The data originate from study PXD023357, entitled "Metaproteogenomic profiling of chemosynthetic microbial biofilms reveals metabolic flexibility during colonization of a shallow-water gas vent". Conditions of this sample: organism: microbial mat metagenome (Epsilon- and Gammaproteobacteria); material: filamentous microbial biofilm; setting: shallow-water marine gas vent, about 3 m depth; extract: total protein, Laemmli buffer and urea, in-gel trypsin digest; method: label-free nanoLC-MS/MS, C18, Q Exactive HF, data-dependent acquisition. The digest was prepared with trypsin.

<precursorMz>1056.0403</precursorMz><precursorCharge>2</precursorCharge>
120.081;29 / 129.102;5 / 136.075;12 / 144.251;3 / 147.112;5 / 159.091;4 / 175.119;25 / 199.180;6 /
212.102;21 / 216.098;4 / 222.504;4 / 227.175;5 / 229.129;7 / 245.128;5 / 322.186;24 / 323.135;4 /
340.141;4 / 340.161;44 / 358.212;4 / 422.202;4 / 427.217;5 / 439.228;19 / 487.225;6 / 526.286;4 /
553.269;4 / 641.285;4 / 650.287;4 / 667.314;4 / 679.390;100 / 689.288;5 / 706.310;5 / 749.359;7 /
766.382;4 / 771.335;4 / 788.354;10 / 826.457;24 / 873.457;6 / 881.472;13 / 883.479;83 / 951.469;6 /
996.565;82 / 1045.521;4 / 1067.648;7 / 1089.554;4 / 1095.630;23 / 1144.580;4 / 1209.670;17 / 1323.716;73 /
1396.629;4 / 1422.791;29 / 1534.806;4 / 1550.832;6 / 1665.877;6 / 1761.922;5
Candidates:
1. SDFPNQVNNVLGFPFIFR	secure, 99%
PTMs: none
Chemical formula: C100H143N25O26
Matched intensity: 82%
Cleavages seen: 12 of 17
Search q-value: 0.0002
Observed mass: 2110.066 Da
Order taken from the database: S1-F3, P4-N5, P14-I16
Interpreted peaks: 175.119 = y1 +R, 322.186 = y2 +F, 679.390 = y5 +PFI, 826.457 = y6 +F, 883.479 = y7 +G, 996.565 = y8 +L, 1095.630 = y9 +V, 1209.670 = y10 +N, 1323.716 = y11 +N, 1422.791 = y12 +V, 1550.832 = y13 +Q, 1761.922 = y15 +PN, 881.472 = y15(2+), 689.288 = b6, 788.354 = b7 +V, 771.335 = b7-17, 212.102 = internal PN, 245.128 = internal FP, 340.161 = internal PNQ, 358.212 = internal PFI, 439.228 = internal PNQV, 487.225 = internal FPNQ, 553.269 = internal PNQVN, 667.314 = internal PNQVNN, 120.081 = immonium F